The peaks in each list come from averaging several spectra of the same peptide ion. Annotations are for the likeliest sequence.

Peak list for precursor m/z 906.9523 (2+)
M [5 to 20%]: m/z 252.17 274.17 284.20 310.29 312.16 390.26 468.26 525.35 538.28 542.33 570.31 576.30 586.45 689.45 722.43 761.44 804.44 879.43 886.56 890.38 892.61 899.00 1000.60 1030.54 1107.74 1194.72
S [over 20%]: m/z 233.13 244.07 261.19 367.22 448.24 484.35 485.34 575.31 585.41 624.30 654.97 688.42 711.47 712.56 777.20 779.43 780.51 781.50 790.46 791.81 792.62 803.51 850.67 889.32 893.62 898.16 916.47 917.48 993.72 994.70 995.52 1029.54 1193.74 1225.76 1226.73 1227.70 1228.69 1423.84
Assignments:
* 390.26 = y4
* 575.31 = y6
* 688.42 = y7
* 803.51 = y8
* 916.47 = y9
* 1029.54 = y10
* 1225.76 = y12
* 274.17 = b3
* 1423.84 = b14
* 570.31 = b6-H2O
* 879.43 = b9-H2O
* 898.16 = prec-H2O^2
* 917.48 = y9 M+1
* 1030.54 = y10 M+1
Proposed sequence: ASN[Deamidated]QGEPVILDINADAGK
Confidence: highly likely
Monoisotopic mass: 1811.8901 Da | Matched intensity: 23% | Bond coverage: 8 of 17 | Organism: Escherichia coli

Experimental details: The sample was taken from Escherichia coli. Fragmentation technique: HCD. MS2 resolution: low (0.5 m/z tolerance).